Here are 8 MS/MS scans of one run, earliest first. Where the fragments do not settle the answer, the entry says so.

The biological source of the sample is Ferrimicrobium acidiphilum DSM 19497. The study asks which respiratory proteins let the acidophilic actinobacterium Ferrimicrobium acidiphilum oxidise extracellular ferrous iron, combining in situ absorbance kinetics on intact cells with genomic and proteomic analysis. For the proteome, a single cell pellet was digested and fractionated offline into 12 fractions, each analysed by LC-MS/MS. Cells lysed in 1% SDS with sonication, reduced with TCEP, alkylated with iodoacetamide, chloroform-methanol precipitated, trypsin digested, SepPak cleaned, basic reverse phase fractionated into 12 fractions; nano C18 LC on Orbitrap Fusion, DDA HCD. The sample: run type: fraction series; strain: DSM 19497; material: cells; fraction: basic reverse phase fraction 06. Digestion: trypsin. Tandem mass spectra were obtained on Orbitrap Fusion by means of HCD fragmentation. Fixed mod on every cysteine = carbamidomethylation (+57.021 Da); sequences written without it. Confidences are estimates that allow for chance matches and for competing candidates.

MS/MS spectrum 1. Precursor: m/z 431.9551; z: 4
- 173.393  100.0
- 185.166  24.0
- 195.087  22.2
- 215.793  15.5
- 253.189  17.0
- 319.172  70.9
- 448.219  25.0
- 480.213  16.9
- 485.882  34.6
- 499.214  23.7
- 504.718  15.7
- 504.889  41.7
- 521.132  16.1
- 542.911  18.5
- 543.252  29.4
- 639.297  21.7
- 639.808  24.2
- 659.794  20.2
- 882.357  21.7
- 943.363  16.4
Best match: VIGHEIGHGFDDEGSR 90%
Calculated monoisotopic mass: 1723.7914 Da | Precursor error: -0.1 ppm | Share of listed intensity explained: 49% | Bonds covered: 6 of 15 | Protein match: Neutral endopeptidase (pepO, A0A0D8FS07) | Measured neutral mass: 1723.791 Da | Specificity: one end was not made by the enzyme
Peaks accounted for:
- 173.393  100.0 [?]
- 185.166  24.0 [a2]
- 195.087  22.2 [GH internal]
- 215.793  15.5 [?]
- 253.189  17.0 [?]
- 319.172  70.9 [y3]
- 448.219  25.0 [y4]
- 480.213  16.9 [?]
- 485.882  34.6 [y13^3]
- 499.214  23.7 [?]
- 504.718  15.7 [?]
- 504.889  41.7 [y14^3]
- 521.132  16.1 [?]
- 542.911  18.5 [?]
- 543.252  29.4 [?]
- 639.297  21.7 [b12^2]
- 639.808  24.2 [?]
- 659.794  20.2 [y12^2]
- 882.357  21.7 [y8]
- 943.363  16.4 [?]

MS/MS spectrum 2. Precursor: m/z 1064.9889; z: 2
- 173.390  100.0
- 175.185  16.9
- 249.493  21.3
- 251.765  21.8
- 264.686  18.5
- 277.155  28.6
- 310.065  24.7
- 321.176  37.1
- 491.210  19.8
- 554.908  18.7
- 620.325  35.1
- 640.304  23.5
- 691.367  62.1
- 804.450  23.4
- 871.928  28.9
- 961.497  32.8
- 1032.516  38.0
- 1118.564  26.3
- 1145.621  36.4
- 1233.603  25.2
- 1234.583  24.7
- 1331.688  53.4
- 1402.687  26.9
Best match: YLEM(+15.99)SQQDENALAGQ(+0.98)LSSK 85%
Calculated monoisotopic mass: 2127.9630 Da | Precursor error: +0.1 ppm | Share of listed intensity explained: 32% | Bonds covered: 7 of 18 | Protein match: Trigger factor (tig, A0A0D8FY46) | Measured neutral mass: 2127.963 Da
Peaks accounted for:
- 173.390  100.0 [?]
- 175.185  16.9 [?]
- 249.493  21.3 [?]
- 251.765  21.8 [?]
- 264.686  18.5 [?]
- 277.155  28.6 [b2]
- 310.065  24.7 [?]
- 321.176  37.1 [y3]
- 491.210  19.8 [?]
- 554.908  18.7 [?]
- 620.325  35.1 [y6]
- 640.304  23.5 [?]
- 691.367  62.1 [y7]
- 804.450  23.4 [y8]
- 871.928  28.9 [?]
- 961.497  32.8 [?]
- 1032.516  38.0 [?]
- 1118.564  26.3 [y11]
- 1145.621  36.4 [?]
- 1233.603  25.2 [y12]
- 1234.583  24.7 [?]
- 1331.688  53.4 [?]
- 1402.687  26.9 [?]

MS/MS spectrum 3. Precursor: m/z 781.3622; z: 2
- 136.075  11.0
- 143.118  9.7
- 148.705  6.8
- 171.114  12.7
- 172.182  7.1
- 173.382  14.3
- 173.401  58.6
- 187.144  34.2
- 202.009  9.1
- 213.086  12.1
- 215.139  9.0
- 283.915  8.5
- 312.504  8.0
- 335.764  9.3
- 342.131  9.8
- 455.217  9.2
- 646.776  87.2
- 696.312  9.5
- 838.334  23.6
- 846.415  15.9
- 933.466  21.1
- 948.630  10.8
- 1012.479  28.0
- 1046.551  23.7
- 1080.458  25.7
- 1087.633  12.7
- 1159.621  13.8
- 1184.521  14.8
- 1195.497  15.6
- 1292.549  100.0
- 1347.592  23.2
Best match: TIYGDPDRFVDTY 75%
Measured neutral mass: 1560.710 Da
Peaks accounted for:
- 136.075  11.0 [imm. Y]
- 143.118  9.7 [?]
- 148.705  6.8 [?]
- 171.114  12.7 [?]
- 172.182  7.1 [?]
- 173.382  14.3 [?]
- 173.401  58.6 [?]
- 187.144  34.2 [a2]
- 202.009  9.1 [?]
- 213.086  12.1 [?]
- 215.139  9.0 [b2]
- 283.915  8.5 [?]
- 312.504  8.0 [?]
- 335.764  9.3 [?]
- 342.131  9.8 [?]
- 455.217  9.2 [?]
- 646.776  87.2 [?]
- 696.312  9.5 [?]
- 838.334  23.6 [?]
- 846.415  15.9 [?]
- 933.466  21.1 [?]
- 948.630  10.8 [?]
- 1012.479  28.0 [y8]
- 1046.551  23.7 [?]
- 1080.458  25.7 [?]
- 1087.633  12.7 [?]
- 1159.621  13.8 [?]
- 1184.521  14.8 [y10]
- 1195.497  15.6 [?]
- 1292.549  100.0 [?]
- 1347.592  23.2 [y11]

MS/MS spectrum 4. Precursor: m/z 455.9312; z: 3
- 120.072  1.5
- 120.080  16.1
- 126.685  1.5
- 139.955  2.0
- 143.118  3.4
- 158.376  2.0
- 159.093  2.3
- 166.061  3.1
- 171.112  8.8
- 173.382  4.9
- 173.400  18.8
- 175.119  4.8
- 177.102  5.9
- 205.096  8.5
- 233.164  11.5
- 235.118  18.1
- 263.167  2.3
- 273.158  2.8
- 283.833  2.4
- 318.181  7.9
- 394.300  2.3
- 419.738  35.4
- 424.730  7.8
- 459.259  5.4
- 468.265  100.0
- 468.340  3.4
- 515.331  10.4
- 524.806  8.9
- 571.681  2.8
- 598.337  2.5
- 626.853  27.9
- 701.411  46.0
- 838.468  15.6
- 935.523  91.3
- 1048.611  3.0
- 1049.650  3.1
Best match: LGFIPHWNIIR 99%
Calculated monoisotopic mass: 1364.7717 Da | Precursor error: +0.0 ppm | Share of listed intensity explained: 84% | Bonds covered: 8 of 10 | Protein match: NADH-quinone oxidoreductase subunit H (nqo8, A0A0D8FWK4) | Measured neutral mass: 1364.772 Da | Specificity: one end was not made by the enzyme
Peaks accounted for:
- 120.072  1.5 [?]
- 120.080  16.1 [imm. F]
- 126.685  1.5 [?]
- 139.955  2.0 [?]
- 143.118  3.4 [a2]
- 158.376  2.0 [?]
- 159.093  2.3 [imm. W]
- 166.061  3.1 [?]
- 171.112  8.8 [b2]
- 173.382  4.9 [?]
- 173.400  18.8 [?]
- 175.119  4.8 [y1]
- 177.102  5.9 [GF-28 internal]
- 205.096  8.5 [GF internal]
- 233.164  11.5 [?]
- 235.118  18.1 [PH internal]
- 263.167  2.3 [?]
- 273.158  2.8 [?]
- 283.833  2.4 [?]
- 318.181  7.9 [b3]
- 394.300  2.3 [?]
- 419.738  35.4 [y6^2]
- 424.730  7.8 [?]
- 459.259  5.4 [?]
- 468.265  100.0 [y7^2]
- 468.340  3.4 [?]
- 515.331  10.4 [y4]
- 524.806  8.9 [y8^2]
- 571.681  2.8 [?]
- 598.337  2.5 [y9^2]
- 626.853  27.9 [y10^2]
- 701.411  46.0 [y5]
- 838.468  15.6 [y6]
- 935.523  91.3 [y7]
- 1048.611  3.0 [y8]
- 1049.650  3.1 [?]

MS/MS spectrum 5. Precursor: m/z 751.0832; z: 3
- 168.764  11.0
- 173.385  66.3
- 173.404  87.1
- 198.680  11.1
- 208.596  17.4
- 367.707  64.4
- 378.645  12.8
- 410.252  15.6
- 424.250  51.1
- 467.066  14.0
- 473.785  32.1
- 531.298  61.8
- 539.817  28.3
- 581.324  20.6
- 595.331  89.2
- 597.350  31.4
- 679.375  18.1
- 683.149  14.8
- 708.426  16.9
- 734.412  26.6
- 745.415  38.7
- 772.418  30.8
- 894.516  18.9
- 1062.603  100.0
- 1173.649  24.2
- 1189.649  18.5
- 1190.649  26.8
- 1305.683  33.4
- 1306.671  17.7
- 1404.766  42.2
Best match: RQALQHLVDQPAWITSFLK 90%
Calculated monoisotopic mass: 2250.2273 Da | Precursor error: +0.2 ppm | Share of listed intensity explained: 70% | Bonds covered: 8 of 18 | Protein match: Periplasmic oligopeptide-binding protein (oppA, A0A0D8FXN5) | Measured neutral mass: 2250.228 Da | Specificity: one end was not made by the enzyme
Peaks accounted for:
- 168.764  11.0 [?]
- 173.385  66.3 [?]
- 173.404  87.1 [?]
- 198.680  11.1 [?]
- 208.596  17.4 [?]
- 367.707  64.4 [b6^2]
- 378.645  12.8 [?]
- 410.252  15.6 [?]
- 424.250  51.1 [b7^2]
- 467.066  14.0 [?]
- 473.785  32.1 [b8^2]
- 531.298  61.8 [b9^2]
- 539.817  28.3 [?]
- 581.324  20.6 [?]
- 595.331  89.2 [b10^2]
- 597.350  31.4 [b5]
- 679.375  18.1 [b12^2]
- 683.149  14.8 [?]
- 708.426  16.9 [y6]
- 734.412  26.6 [b6]
- 745.415  38.7 [precursor-17^3]
- 772.418  30.8 [b13^2]
- 894.516  18.9 [y7]
- 1062.603  100.0 [y9]
- 1173.649  24.2 [y10-17]
- 1189.649  18.5 [b10]
- 1190.649  26.8 [y10]
- 1305.683  33.4 [y11]
- 1306.671  17.7 [?]
- 1404.766  42.2 [y12]

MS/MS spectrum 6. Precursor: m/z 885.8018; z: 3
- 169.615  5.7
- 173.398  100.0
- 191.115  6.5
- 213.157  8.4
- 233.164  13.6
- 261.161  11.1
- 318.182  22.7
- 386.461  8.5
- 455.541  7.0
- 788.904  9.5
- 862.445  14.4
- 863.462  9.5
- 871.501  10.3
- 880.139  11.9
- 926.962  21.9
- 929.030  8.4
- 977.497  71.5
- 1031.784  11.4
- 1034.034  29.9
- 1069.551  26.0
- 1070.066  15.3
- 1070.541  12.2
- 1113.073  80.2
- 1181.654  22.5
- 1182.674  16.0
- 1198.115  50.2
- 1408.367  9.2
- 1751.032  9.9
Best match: FLGLSALTEFSGGGHPAAAAVIGPTTGR 90%
Calculated monoisotopic mass: 2654.3816 Da | Precursor error: +0.7 ppm | Share of listed intensity explained: 65% | Bonds covered: 11 of 27 | Protein match: Lipoprotein LpqB (FEAC_19450, A0A0D8FST7) | Measured neutral mass: 2654.384 Da | Specificity: one end was not made by the enzyme
Peaks accounted for:
- 169.615  5.7 [?]
- 173.398  100.0 [?]
- 191.115  6.5 [?]
- 213.157  8.4 [VI internal]
- 233.164  13.6 [a2]
- 261.161  11.1 [b2]
- 318.182  22.7 [b3]
- 386.461  8.5 [?]
- 455.541  7.0 [?]
- 788.904  9.5 [y18^2]
- 862.445  14.4 [y19^2]
- 863.462  9.5 [?]
- 871.501  10.3 [y9]
- 880.139  11.9 [precursor-17^3]
- 926.962  21.9 [y20^2]
- 929.030  8.4 [?]
- 977.497  71.5 [y21^2]
- 1031.784  11.4 [?]
- 1034.034  29.9 [y22^2]
- 1069.551  26.0 [y23^2]
- 1070.066  15.3 [?]
- 1070.541  12.2 [?]
- 1113.073  80.2 [y24^2]
- 1181.654  22.5 [y13]
- 1182.674  16.0 [?]
- 1198.115  50.2 [y26^2]
- 1408.367  9.2 [?]
- 1751.032  9.9 [?]

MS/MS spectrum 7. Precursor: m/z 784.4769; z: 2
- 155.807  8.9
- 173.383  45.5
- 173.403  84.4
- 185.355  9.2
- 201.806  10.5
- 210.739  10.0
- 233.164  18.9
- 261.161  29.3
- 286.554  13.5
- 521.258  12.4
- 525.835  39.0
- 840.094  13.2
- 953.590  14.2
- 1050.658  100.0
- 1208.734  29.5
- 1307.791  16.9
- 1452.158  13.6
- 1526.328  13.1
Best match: FLVGTPPVLQ(+0.98)LAALK 80%
Measured neutral mass: 1566.939 Da
Peaks accounted for:
- 155.807  8.9 [?]
- 173.383  45.5 [?]
- 173.403  84.4 [?]
- 185.355  9.2 [?]
- 201.806  10.5 [?]
- 210.739  10.0 [?]
- 233.164  18.9 [a2]
- 261.161  29.3 [b2]
- 286.554  13.5 [?]
- 521.258  12.4 [?]
- 525.835  39.0 [y10^2]
- 840.094  13.2 [?]
- 953.590  14.2 [y9]
- 1050.658  100.0 [y10]
- 1208.734  29.5 [y12]
- 1307.791  16.9 [y13]
- 1452.158  13.6 [?]
- 1526.328  13.1 [?]

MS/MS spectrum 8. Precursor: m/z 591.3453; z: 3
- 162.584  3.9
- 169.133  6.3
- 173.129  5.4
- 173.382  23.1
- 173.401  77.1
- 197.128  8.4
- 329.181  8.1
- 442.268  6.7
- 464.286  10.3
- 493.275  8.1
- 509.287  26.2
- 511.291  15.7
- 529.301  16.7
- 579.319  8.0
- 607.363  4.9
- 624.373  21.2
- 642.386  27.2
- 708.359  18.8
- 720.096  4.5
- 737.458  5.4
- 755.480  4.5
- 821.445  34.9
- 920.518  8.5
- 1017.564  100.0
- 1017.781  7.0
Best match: LSLSQILPVIEN(+0.98)FGLK 98%
Calculated monoisotopic mass: 1771.0131 Da | Precursor error: +0.5 ppm | Share of listed intensity explained: 72% | Bonds covered: 8 of 15 | Protein match: NAD-specific glutamate dehydrogenase (gdhB, A0A0D8FYP6) | Measured neutral mass: 1771.014 Da
Peaks accounted for:
- 162.584  3.9 [?]
- 169.133  6.3 [PV-28 internal]
- 173.129  5.4 [a2]
- 173.382  23.1 [?]
- 173.401  77.1 [?]
- 197.128  8.4 [PV internal]
- 329.181  8.1 [LSQ internal]
- 442.268  6.7 [LSQI internal]
- 464.286  10.3 [y4]
- 493.275  8.1 [?]
- 509.287  26.2 [y9^2]
- 511.291  15.7 [b5-18]
- 529.301  16.7 [b5]
- 579.319  8.0 [y5]
- 607.363  4.9 [?]
- 624.373  21.2 [b6-18]
- 642.386  27.2 [b6]
- 708.359  18.8 [y6]
- 720.096  4.5 [?]
- 737.458  5.4 [b7-18]
- 755.480  4.5 [b7]
- 821.445  34.9 [y7]
- 920.518  8.5 [y8]
- 1017.564  100.0 [y9]
- 1017.781  7.0 [?]